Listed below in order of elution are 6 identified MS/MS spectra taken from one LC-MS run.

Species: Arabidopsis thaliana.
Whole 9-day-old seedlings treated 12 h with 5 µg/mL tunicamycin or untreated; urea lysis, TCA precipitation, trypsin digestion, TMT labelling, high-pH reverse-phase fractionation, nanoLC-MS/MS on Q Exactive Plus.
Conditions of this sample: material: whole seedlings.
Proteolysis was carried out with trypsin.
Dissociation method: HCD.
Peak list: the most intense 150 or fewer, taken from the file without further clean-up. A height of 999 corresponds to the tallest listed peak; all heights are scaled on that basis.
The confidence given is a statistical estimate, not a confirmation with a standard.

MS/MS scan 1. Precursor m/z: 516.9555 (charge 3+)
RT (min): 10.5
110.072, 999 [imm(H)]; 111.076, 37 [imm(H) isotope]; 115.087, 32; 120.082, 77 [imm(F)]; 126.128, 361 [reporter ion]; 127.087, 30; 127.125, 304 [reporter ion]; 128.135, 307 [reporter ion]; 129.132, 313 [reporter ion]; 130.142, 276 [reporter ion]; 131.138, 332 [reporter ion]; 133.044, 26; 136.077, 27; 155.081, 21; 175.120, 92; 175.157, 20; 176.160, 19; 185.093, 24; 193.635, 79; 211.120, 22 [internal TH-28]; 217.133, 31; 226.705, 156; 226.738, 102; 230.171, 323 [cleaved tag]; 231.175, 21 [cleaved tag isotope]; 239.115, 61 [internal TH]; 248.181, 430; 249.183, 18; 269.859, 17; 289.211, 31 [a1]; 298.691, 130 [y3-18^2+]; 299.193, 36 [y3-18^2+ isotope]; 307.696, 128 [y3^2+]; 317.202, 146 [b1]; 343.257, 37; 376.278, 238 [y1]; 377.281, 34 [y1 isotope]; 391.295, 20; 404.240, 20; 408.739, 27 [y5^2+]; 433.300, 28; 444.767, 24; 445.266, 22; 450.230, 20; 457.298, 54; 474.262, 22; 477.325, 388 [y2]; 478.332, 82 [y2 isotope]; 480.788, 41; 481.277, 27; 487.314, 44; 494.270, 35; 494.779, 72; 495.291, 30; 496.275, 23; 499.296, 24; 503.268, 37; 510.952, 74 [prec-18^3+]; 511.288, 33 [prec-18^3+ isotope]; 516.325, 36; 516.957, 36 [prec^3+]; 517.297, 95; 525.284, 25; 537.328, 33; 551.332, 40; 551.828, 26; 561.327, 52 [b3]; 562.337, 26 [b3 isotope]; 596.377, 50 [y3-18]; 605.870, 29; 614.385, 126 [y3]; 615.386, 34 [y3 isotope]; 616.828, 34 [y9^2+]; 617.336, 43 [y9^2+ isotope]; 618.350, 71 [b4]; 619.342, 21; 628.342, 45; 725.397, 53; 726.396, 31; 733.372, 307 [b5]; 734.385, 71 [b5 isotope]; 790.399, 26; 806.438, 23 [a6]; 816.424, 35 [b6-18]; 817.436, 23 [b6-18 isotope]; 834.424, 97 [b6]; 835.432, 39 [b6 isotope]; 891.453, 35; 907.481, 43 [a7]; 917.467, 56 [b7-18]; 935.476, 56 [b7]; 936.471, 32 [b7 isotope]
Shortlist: {"[TMT6plex]-SPFGDTTHTK[TMT6plex]": "confident, 99%"}
Modifications: a TMT 6/10/11-plex tag on the N-terminus and a TMT 6/10/11-plex tag on K10
Precursor mass error: +6.3 ppm
Order taken from the database: P2-F3

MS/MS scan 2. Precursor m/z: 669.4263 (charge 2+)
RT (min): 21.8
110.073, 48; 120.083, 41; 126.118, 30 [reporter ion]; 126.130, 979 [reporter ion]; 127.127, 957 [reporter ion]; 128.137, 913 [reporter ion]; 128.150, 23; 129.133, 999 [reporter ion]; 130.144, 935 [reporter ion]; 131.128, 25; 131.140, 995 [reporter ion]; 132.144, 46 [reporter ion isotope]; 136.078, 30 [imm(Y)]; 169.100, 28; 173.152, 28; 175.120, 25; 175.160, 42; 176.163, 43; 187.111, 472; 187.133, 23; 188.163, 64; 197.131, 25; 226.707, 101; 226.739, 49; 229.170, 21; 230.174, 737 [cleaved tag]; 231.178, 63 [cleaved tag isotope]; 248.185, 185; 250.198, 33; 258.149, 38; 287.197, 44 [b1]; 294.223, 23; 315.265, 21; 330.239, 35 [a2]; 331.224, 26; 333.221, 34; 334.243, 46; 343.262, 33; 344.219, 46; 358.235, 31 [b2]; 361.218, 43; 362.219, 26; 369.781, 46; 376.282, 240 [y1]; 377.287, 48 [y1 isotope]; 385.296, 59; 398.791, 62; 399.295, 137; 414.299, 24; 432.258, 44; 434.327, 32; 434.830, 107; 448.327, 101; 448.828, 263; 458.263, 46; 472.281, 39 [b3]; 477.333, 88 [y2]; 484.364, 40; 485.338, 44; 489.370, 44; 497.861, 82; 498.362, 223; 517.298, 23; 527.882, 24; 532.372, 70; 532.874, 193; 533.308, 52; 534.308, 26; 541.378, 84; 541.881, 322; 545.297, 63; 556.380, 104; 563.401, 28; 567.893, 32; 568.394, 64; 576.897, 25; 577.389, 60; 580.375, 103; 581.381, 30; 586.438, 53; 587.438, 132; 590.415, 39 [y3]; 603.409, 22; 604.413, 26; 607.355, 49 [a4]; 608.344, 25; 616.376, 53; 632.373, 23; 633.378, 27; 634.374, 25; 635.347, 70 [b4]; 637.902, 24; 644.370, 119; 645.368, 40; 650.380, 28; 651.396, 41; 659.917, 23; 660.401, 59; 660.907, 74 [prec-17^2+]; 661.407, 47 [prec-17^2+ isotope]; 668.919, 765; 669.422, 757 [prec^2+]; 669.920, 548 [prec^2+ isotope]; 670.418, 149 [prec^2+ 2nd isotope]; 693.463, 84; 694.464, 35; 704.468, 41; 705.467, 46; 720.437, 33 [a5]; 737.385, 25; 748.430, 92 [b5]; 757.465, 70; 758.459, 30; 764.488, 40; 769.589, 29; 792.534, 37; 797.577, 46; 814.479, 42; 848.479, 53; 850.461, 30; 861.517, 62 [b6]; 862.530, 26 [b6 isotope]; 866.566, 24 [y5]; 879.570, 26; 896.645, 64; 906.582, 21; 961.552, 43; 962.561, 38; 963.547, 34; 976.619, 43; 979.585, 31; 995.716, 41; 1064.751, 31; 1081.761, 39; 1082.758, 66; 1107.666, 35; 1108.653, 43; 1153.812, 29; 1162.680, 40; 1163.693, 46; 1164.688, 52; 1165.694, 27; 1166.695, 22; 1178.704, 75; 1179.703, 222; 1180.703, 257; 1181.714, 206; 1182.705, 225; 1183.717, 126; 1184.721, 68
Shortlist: {"[TMT6plex]-GANYLITK[TMT6plex]": "probable, 90%"}
Modifications: a TMT 6/10/11-plex tag on the N-terminus and a TMT 6/10/11-plex tag on K8
Precursor mass error: +19.4 ppm
Order taken from the database: none

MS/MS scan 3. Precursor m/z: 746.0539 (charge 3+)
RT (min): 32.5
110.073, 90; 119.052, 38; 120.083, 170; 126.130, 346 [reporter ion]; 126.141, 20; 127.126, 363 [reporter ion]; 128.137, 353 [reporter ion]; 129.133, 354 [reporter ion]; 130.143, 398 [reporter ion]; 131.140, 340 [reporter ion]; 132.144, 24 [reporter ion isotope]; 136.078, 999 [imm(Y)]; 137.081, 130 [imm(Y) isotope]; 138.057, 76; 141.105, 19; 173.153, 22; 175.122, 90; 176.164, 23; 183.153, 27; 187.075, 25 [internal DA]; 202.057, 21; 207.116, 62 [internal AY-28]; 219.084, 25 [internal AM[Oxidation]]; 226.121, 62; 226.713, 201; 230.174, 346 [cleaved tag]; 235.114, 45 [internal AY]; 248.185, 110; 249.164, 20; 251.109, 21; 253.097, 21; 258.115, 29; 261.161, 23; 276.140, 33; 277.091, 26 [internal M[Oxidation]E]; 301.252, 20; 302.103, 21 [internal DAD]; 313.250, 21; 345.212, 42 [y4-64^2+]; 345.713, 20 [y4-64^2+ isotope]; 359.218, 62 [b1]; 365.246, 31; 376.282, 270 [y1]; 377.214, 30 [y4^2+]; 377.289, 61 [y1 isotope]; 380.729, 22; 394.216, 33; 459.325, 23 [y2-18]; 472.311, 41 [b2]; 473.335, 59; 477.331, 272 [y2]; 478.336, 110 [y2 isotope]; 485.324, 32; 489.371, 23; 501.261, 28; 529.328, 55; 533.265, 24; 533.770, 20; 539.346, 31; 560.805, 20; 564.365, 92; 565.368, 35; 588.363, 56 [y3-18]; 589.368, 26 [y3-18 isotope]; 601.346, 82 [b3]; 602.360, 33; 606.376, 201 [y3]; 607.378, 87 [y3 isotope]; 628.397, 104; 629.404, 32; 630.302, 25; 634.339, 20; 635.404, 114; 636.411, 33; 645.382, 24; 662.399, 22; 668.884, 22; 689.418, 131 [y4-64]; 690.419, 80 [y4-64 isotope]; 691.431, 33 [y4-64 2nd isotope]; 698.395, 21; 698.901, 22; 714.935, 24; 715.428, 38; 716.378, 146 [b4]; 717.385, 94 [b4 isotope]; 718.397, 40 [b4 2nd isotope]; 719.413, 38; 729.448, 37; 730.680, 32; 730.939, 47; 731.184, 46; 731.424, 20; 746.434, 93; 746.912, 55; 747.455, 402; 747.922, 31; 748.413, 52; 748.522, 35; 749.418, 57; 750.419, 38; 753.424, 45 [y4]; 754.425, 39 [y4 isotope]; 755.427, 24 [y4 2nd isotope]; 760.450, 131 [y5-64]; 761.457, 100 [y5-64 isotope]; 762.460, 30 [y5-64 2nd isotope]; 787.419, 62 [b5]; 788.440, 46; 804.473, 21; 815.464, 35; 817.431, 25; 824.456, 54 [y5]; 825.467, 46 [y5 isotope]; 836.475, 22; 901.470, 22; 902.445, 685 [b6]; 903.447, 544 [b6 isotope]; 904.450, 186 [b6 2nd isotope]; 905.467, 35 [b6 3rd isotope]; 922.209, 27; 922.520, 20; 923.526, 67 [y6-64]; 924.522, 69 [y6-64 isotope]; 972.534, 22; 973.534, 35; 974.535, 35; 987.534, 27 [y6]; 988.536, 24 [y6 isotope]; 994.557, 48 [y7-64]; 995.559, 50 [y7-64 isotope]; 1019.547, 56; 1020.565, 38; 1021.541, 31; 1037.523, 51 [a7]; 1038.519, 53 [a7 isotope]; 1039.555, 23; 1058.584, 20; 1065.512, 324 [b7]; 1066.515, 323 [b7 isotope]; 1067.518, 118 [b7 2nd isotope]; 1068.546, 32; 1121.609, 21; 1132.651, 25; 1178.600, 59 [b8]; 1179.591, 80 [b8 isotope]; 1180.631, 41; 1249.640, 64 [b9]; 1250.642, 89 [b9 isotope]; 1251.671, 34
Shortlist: {"[TMT6plex]-ELEDADYLAYAM[Oxidation]ETK[TMT6plex]": "confident, 99%"}
Modifications: a TMT 6/10/11-plex tag on the N-terminus, oxidation on M12 and a TMT 6/10/11-plex tag on K15
Precursor mass error: +16.8 ppm
Order taken from the database: none

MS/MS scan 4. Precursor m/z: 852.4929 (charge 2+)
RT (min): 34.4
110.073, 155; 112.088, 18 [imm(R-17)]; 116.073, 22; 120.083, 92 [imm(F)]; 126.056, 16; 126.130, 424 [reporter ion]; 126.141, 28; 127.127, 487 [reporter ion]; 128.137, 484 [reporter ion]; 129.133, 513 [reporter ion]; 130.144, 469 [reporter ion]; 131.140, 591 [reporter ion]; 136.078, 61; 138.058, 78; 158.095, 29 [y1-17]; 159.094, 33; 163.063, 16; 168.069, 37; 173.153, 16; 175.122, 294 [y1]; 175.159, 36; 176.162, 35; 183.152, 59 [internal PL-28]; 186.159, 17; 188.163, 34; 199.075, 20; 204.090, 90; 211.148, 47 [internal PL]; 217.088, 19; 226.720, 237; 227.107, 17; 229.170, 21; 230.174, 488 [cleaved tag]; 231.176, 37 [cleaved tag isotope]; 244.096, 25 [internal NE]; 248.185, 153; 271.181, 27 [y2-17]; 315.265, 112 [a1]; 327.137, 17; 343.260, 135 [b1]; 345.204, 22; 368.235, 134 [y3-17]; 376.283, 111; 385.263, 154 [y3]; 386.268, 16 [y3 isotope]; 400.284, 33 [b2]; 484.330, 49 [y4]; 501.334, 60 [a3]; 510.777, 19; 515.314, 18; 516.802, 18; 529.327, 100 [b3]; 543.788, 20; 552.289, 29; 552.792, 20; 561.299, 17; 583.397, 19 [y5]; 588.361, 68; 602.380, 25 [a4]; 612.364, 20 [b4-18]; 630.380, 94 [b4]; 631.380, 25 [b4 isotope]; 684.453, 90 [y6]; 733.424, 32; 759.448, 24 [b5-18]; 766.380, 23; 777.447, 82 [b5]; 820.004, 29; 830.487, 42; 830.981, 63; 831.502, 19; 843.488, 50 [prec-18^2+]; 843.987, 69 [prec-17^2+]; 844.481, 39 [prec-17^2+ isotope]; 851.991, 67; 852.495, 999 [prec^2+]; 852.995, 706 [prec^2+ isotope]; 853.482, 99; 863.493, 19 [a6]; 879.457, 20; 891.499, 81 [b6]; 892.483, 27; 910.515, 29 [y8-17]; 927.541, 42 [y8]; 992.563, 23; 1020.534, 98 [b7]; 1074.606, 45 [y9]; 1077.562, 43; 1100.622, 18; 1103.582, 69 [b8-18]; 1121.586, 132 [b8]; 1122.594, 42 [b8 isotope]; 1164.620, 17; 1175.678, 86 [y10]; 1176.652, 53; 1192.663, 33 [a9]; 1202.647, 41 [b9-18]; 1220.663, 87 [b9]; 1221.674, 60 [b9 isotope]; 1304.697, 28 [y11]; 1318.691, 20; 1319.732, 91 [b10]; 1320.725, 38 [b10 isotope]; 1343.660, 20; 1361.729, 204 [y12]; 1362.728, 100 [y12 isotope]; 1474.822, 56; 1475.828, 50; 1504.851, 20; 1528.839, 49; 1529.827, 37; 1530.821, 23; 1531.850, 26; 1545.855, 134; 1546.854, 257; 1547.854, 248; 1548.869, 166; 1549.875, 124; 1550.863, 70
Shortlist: {"[TMT6plex]-LGETFNETVVPLR": "confident, 99%"}
Modifications: a TMT 6/10/11-plex tag on the N-terminus
Precursor mass error: +15.0 ppm
Order taken from the database: P11-L12

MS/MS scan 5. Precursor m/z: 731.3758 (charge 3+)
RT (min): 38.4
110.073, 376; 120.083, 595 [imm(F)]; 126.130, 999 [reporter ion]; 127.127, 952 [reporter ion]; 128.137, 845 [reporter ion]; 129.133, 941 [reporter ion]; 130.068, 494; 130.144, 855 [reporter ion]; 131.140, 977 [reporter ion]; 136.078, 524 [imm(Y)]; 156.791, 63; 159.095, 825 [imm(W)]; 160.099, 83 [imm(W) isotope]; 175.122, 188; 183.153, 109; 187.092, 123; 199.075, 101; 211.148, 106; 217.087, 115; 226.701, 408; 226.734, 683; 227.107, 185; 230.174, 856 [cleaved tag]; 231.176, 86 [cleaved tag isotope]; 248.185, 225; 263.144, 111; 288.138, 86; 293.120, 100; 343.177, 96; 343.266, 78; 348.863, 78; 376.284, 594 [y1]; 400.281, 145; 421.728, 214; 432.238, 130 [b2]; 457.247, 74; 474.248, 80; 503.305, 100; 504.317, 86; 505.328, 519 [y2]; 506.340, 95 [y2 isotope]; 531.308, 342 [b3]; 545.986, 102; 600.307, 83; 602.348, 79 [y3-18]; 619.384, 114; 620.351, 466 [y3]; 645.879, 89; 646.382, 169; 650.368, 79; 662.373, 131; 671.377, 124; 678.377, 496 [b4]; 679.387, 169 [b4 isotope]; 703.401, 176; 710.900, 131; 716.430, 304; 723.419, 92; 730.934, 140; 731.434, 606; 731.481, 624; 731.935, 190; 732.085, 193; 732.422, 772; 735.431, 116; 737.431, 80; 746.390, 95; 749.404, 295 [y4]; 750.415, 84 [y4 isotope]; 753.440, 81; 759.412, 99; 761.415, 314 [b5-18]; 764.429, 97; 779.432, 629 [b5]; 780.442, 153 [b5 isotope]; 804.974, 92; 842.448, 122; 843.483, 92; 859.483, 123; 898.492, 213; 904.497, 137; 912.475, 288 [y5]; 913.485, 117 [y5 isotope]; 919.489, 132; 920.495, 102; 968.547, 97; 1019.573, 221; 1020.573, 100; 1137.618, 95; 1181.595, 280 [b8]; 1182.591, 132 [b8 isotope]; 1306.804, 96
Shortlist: {"[TMT6plex]-DSVFTWTDVYEDEK[TMT6plex]": "confident, 99%"}
Modifications: a TMT 6/10/11-plex tag on the N-terminus and a TMT 6/10/11-plex tag on K14
Precursor mass error: +15.0 ppm
Order taken from the database: D1-S2, W6-D8

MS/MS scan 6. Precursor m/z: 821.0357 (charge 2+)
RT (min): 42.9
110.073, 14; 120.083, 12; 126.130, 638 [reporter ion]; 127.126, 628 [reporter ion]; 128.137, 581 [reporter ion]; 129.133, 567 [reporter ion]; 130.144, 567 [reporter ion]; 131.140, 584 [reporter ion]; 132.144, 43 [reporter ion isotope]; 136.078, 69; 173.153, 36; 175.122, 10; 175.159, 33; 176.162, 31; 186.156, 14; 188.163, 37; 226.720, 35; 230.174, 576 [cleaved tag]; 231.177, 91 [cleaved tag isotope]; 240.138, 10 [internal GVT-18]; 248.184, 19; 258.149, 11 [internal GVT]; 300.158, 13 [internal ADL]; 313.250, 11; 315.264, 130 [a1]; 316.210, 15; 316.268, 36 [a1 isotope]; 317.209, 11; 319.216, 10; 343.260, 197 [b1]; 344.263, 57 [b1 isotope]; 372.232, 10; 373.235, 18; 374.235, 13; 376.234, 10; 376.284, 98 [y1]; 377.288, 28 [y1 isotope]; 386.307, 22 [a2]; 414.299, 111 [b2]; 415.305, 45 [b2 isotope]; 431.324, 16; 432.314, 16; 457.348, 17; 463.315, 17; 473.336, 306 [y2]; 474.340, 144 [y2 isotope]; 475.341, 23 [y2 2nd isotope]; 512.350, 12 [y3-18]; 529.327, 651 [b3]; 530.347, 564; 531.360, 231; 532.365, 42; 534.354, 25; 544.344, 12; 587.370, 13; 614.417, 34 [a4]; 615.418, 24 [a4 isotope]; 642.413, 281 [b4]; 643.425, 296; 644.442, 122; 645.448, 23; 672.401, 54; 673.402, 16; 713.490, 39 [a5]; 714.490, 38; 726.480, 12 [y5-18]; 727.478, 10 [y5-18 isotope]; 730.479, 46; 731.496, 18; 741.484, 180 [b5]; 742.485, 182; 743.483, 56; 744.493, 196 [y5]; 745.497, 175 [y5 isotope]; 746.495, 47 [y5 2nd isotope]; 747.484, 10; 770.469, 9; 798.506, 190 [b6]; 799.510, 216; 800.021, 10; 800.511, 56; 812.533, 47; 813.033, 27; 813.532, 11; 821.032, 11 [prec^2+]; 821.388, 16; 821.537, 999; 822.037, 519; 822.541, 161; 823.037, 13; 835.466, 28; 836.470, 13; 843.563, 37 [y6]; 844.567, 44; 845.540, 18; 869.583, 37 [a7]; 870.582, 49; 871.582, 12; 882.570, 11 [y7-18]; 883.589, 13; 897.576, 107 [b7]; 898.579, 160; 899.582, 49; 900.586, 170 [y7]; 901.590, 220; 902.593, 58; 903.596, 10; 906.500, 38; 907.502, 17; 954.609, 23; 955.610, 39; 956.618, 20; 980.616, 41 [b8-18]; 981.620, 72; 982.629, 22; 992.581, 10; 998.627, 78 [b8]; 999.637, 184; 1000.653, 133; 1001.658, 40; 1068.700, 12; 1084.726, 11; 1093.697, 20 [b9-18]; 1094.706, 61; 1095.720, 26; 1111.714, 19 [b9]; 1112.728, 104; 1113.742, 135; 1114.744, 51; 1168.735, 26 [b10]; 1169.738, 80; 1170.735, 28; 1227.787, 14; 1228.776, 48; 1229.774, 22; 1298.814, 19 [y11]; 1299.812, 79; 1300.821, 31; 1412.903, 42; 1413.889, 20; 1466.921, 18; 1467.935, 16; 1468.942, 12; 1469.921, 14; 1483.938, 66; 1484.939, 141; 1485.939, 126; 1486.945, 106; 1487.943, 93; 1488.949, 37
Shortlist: {"[TMT6plex]-LADLVGVTLGPK[TMT6plex]": "confident, 99%"}
Modifications: a TMT 6/10/11-plex tag on the N-terminus and a TMT 6/10/11-plex tag on K12
Precursor mass error: +17.7 ppm
Order taken from the database: none
Probable co-eluting peptide: [TMT6plex]-NISQYAIM[Oxidation]AIGM[Oxidation]QVEDHQFDPVASK[TMT6plex], charge 4, m/z 821.43; its peaks: y2 463.315, y3 534.354, b3 544.344, b4 672.401, y5 730.479, b5 835.466, b6 906.500, y7 992.581